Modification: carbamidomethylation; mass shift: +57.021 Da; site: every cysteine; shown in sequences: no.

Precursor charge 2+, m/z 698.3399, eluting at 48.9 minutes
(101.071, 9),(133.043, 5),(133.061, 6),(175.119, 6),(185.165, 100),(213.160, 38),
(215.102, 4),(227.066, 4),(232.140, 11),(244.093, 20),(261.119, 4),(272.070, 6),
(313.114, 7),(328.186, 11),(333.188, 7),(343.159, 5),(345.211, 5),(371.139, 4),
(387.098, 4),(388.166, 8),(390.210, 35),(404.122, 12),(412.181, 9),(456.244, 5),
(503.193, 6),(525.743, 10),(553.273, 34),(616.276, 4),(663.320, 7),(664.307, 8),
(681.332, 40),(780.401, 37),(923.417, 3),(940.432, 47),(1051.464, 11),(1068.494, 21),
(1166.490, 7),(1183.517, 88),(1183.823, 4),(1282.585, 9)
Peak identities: 175.119 is y1, 232.140 is y2, 333.188 is y3, 390.210 is y4, 553.273 is y5, 681.332 is y6, 780.401 is y7, 940.432 is y8, 1068.494 is y9, 1183.517 is y10, 1282.585 is y11, 213.160 is b2, 328.186 is b3, 456.244 is b4, 616.276 is b5, 663.320 is y6-H2O, 664.307 is y6-NH3, 1051.464 is y9-NH3, 525.743 is y9-H2O(2+), 1166.490 is y10-NH3, 185.165 is a2, 215.102 is internal-VD, 244.093 is internal-DQ, 343.159 is internal-VDQ, 388.166 is internal-QCV, 404.122 is internal-DQC, 503.193 is internal-VDQC, 101.071 is immonium Q, 133.043 is immonium C(cam)
Ranking:
1. IVDQCVQYGTGR (almost certain)
Elemental formula: C58H94N18O20S | Monoisotopic mass: 1394.6612 Da | Explained intensity: 91% | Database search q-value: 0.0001

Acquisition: The study's record names Caenorhabditis elegans and Homo sapiens. Enzymatic digestion was performed using trypsin. Spectra from Q Exactive HF, fragmentation method HCD.